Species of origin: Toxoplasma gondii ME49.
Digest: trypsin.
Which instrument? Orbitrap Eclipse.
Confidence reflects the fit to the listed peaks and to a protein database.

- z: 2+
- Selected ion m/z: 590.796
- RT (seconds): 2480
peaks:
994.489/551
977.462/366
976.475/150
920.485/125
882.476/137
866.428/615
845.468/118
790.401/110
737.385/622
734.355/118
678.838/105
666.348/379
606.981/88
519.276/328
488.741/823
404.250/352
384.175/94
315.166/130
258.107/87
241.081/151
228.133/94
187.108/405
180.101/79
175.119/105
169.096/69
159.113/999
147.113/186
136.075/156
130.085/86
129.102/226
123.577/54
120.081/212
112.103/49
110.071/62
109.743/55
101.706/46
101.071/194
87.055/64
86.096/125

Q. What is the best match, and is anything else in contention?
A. SVQEAFDASVK
P(correct): 99%

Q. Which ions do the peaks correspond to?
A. 101.071 imm(Q), 120.081 imm(F), 129.102 y1-H2O+, 130.085 y1-NH3+, 147.113 y1+, 159.113 a2+, 169.096 b2-H2O+, 187.108 b2+, 228.133 int(VQ), 258.107 int(QE), 315.166 b3+, 404.250 y4+, 488.741 y9-H2O++, 519.276 y5+, 666.348 y6+, 737.385 y7+, 866.428 y8+, 976.475 y9-H2O+, 977.462 y9-NH3+, 994.489 y9+

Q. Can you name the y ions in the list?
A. y1, y4, y5, y6, y7, y8 and y9.